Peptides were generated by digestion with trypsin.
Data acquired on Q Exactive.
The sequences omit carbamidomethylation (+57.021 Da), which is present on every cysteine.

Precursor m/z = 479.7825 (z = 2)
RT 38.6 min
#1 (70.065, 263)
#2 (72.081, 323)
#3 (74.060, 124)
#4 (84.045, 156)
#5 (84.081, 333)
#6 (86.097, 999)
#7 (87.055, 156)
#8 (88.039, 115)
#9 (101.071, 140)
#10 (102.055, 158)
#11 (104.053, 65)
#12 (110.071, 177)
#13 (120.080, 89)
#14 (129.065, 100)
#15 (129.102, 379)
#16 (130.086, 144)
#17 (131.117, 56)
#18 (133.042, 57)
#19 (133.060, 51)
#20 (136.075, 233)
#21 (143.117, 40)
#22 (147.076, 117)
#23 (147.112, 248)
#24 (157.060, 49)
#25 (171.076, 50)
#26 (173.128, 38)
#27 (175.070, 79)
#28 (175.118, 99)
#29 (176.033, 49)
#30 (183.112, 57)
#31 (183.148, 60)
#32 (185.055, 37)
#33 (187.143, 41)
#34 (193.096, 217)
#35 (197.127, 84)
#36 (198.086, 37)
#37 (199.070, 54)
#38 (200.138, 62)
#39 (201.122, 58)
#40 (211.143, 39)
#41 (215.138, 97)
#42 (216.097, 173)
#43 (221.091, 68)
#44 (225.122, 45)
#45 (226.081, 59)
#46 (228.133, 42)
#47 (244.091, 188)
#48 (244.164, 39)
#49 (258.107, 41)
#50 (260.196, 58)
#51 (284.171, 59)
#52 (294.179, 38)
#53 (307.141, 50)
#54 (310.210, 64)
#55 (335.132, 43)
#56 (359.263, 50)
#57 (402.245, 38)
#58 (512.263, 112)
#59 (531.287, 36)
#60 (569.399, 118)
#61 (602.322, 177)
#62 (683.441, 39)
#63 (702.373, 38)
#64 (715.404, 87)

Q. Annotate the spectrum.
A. 147.11 is y1; 260.20 is y2; 359.26 is y3; 569.40 is y5; 683.44 is y6; 175.07 is b2; 129.10 is y1-H2O; 130.09 is y1-NH3; 157.06 is b2-H2O; 258.11 is b3-H2O; 147.08 is a2; 310.21 is PIV internal; 70.07 is imm. P; 72.08 is imm. V; 74.06 is imm. T; 84.08 is imm. K-NH3; 86.10 is imm. L/I; 87.06 is imm. N

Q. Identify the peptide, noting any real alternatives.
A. SSTNPIVLK (confident)

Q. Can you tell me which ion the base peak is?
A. Assignment for m/z 86.097: imm. L/I, i.e. the immonium ion of leucine or isoleucine.

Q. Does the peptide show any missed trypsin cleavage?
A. None present.